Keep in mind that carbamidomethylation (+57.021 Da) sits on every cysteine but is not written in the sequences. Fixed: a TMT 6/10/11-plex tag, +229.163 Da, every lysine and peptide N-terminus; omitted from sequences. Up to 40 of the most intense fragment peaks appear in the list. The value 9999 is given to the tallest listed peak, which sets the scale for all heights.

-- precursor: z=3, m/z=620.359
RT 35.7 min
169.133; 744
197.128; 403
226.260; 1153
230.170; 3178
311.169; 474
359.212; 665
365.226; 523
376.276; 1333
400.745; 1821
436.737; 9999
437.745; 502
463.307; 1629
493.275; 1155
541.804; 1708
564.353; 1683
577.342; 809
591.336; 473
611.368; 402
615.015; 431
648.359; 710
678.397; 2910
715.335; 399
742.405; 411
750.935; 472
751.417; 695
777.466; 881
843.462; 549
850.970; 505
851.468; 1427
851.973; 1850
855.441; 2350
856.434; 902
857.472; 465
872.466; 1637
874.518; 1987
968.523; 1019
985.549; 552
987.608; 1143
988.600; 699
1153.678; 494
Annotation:
mz,ion
169.133,int(PV-CO)
197.128,int(PV)
230.170,intact tag
311.169,int(PVN)
359.212,b1
376.276,y1
436.737,b5++
463.307,y2
493.275,b6++
541.804,b7++
564.353,y3
591.336,b8++
611.368,b3-NH3
648.359,b9++
678.397,y4
742.405,b11++
750.935,y11++
777.466,y5
855.441,b5-NH3
872.466,b5
874.518,y6
968.523,b6-NH3
985.549,b6
987.608,y7
Candidates:
1. EIREDLPVNTSK [0.99]
Modifications: only the fixed ones
Formula: C75[13C]8H141N19[15N]2O26
Calculated monoisotopic mass: 1858.0566 Da
Bond coverage: 8 of 11
Protein: Protein LYRIC (MTDH, Q86UE4)
Location: 468-479
Measured neutral mass: 1858.055 Da
Stretches of unproven order: I2-D5

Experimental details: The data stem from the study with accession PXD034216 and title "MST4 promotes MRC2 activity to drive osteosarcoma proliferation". The sample material stems from Homo sapiens. Conditions of this sample: strain: SaOS-2; material: osteosarcoma cells; tmt mix: MST4 overexpression and empty vector control, three replicates each. The protease here was trypsin. Fragmentation: HCD; instrument: Orbitrap Fusion.